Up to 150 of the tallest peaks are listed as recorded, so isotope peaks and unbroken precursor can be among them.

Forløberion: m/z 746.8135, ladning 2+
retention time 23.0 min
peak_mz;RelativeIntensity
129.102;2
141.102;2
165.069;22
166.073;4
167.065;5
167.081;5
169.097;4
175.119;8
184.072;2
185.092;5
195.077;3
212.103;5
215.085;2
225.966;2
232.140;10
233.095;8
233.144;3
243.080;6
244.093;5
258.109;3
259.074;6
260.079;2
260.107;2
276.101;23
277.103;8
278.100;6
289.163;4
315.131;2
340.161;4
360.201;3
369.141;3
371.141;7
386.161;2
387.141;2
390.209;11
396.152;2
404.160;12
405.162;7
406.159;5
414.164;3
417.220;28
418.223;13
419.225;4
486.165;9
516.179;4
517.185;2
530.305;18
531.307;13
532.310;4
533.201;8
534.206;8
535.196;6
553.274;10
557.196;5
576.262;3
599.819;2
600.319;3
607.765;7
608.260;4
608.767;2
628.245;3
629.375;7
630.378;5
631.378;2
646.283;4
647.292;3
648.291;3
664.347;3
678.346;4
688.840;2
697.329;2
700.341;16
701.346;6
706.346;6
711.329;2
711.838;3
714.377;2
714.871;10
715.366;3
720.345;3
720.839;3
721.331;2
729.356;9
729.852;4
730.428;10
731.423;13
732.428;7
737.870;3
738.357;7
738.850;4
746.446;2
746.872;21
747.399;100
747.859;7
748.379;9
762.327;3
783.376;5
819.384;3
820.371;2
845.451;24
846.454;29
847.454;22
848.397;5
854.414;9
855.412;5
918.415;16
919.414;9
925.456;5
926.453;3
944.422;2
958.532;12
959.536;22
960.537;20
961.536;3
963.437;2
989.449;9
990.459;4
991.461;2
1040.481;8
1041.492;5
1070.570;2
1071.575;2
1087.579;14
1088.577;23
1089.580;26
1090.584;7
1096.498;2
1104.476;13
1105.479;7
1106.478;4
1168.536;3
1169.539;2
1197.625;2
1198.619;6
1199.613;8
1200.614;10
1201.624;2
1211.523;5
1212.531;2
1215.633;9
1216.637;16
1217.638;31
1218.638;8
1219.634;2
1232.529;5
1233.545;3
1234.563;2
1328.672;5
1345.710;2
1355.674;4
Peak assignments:
175.119	y1
289.163	y2
390.209	y3
553.274	y4
700.341	y5
918.415	y7
989.449	y8
1104.476	y9
1232.529	y10
783.376	y6-CH4SO
854.414	y7-CH4SO
925.456	y8-CH4SO
1040.481	y9-CH4SO
1168.536	y10-CH4SO
607.765	y10-H2O^2
243.080	b2-H2O
371.141	b3-H2O
486.165	b4-H2O
628.245	b6-H2O
233.095	a2
701.346	y5 13C
855.412	y7-CH4SO 13C
919.414	y7 13C
926.453	y8-CH4SO 13C
990.459	y8 13C
991.461	y8 13C2
1041.492	y9-CH4SO 13C
1105.479	y9 13C
1106.478	y9 13C2
1169.539	y10-CH4SO 13C
Best match: EMQDAAM[Oxidation]FYTNR, confident
Elemental formula: C62H93N17O22S2
Monoisotopic mass: 1491.6123 Da
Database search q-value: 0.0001
Observed mass: 1491.612 Da
Another precursor seems to contribute: M[Oxidation]QQEIDTVIGQGR, 2+, precursor 745.87. Ions: y2 232.140, b2 276.101, y3 360.201, b3 404.160, y4 417.220, y5 530.305, b4 533.201, y6 629.375, b5 646.283, y8 845.451, y9 958.532, y10 1087.579, y11 1215.633

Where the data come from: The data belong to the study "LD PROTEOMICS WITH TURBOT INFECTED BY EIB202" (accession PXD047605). Taxonomy: Scophthalmus maximus. Sample conditions: material: liver lipid droplets; time: 48 hours post-injection; treatment: PBS injection (control). Enzymatic digestion was performed using trypsin. Mass spectrometer: Q Exactive HF. Fragmentation method: HCD.